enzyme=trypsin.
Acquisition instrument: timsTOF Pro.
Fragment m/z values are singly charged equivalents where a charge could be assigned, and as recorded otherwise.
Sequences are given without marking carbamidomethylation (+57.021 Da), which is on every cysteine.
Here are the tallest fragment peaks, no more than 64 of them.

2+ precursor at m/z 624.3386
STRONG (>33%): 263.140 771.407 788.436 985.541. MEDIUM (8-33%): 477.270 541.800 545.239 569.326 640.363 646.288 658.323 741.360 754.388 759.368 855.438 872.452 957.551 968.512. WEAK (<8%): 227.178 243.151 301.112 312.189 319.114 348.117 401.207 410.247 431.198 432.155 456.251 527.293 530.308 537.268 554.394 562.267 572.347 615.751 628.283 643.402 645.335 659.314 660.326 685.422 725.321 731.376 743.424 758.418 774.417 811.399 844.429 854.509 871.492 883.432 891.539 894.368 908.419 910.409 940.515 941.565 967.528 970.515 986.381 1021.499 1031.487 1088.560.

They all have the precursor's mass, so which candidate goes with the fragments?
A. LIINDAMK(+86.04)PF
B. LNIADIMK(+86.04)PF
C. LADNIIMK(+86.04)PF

Candidate A. Matches among the b and y ions: 10 for A, 6 for B and 6 for C.

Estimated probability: 0.90
Annotation: b2+ (227.178), y2+ (263.140), int NDA (301.112), int K(+86.04)P (312.189), int NDAM (432.155), y3+ (477.270), b9++ (541.800), b5+ (569.326), b6+ (640.363), b7-NH3+ (754.388), b7+ (771.407), y7+ (908.419), a8+ (957.551), b8-H2O+ (967.528), b8-NH3+ (968.512), b8+ (985.541), y8+ (1021.499)